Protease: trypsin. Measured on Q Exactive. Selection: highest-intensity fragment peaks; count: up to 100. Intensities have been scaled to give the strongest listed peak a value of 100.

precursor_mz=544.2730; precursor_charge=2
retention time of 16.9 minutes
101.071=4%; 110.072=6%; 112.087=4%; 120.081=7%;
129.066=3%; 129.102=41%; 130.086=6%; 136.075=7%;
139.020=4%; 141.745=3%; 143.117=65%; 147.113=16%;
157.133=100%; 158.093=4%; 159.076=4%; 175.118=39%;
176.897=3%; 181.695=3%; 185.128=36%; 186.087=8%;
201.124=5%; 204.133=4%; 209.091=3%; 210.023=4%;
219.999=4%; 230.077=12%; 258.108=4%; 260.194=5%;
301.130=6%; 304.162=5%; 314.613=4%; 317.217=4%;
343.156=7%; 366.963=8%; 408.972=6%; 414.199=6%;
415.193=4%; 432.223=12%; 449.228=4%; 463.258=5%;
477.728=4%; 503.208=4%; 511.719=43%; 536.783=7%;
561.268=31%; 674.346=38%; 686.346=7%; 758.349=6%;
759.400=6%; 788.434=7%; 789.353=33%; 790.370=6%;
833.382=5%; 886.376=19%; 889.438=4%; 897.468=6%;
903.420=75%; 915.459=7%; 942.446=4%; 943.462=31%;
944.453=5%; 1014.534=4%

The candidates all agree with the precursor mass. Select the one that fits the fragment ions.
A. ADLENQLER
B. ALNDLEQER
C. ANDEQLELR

Candidate B: ALNDLEQER. Ion matches (b and y): 2 for A, 8 for B and 2 for C.

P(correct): 0.99
Identified fragments:
| m/z | ion |
|---|---|
| 101.07 | immonium Q |
| 112.09 | immonium R-NH3 |
| 157.13 | a2 |
| 158.09 | y1-NH3 |
| 175.12 | y1 |
| 185.13 | b2 |
| 230.08 | int(ND) |
| 258.11 | int(EQ) |
| 304.16 | y2 |
| 414.20 | b4 |
| 415.19 | y3-NH3 |
| 432.22 | y3 |
| 561.27 | y4 |
| 674.35 | y5 |
| 886.38 | y7-NH3 |
| 903.42 | y7 |